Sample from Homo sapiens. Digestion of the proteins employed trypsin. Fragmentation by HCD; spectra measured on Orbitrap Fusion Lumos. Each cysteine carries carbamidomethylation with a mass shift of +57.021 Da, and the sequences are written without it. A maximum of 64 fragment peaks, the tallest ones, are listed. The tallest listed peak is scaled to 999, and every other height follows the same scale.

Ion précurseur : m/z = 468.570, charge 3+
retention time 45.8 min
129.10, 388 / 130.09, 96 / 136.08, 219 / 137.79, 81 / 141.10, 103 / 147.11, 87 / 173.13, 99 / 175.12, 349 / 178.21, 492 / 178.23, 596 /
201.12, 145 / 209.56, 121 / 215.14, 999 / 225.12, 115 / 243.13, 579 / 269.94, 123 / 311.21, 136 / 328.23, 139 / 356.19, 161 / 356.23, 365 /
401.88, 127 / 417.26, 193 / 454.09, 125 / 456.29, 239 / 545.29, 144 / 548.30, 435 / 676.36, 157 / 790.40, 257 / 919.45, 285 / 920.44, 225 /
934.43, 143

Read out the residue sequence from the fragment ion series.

Precursor m/z = 468.570, charge = 3+, neutral mass = 1402.688 Da.

y series, read from the C-terminus, starting from water plus a proton (19.018):
y1 175.12: +156.10 = R
y 417.26: +242.14 = perhaps E + L/I, or K + N (order unknown)
y 548.30: +131.04 = M
y 676.36: +128.06 = Q
y 790.40: +114.04 = N
y 919.45: +129.05 = E
The whole peptide (MH+) lies 484.25 above the last y ion, matching a gap that this step does not resolve

So far the sequence reads [484.25 Da]ENQM[242.14 Da]R, with masses in place of the unread parts.

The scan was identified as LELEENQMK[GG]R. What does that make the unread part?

484.25 = LELE (calculated 484.253)
242.14 = K[GG] (calculated 242.138)
The peptide's calculated mass is 1402.687 Da.

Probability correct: 99%
Fragment annotation: y_1 175.12 | a_2 215.14 | b_2-H2O 225.12 | b_2 243.13 | y_2 417.26 | y_3 548.30 | y_4 676.36 | y_5 790.40 | y_6 919.45